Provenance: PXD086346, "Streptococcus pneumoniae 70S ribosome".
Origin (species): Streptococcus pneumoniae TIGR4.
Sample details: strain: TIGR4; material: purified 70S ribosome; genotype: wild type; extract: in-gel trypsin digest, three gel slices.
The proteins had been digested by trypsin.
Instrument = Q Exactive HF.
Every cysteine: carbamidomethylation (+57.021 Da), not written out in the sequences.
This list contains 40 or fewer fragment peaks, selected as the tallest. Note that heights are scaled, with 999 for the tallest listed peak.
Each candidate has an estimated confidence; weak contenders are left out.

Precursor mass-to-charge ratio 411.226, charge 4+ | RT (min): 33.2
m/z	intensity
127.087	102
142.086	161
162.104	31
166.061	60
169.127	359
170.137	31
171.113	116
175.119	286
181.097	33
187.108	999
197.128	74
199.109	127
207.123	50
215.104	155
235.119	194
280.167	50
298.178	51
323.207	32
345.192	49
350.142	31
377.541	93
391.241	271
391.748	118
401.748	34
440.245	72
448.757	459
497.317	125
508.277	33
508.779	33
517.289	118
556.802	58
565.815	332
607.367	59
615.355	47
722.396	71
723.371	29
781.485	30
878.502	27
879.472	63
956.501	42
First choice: DVTPVPHN(+0.98)GARPPKR [firm, 99%]
Calculated monoisotopic mass: 1640.8747 Da
Share of listed intensity explained: 76%
Protein's organism: Streptococcus pneumoniae
Precursor neutral mass: 1640.875 Da
Annotation:
171.113 → internal TP-CO
175.119 → y1
181.097 → internal TP-H2O
187.108 → a2
197.128 → internal PV
199.109 → internal TP
207.123 → internal PH-CO
215.104 → b2
235.119 → internal PH
280.167 → internal VTP-H2O
298.178 → internal VTP
323.207 → internal PPK
345.192 → y9+++
377.541 → y10+++
391.241 → y7++
440.245 → y8-NH3++
448.757 → y8++
497.317 → y4
508.779 → y9-NH3++
517.289 → y9++
565.815 → y10++
615.355 → y11++
781.485 → y7
879.472 → y8-NH3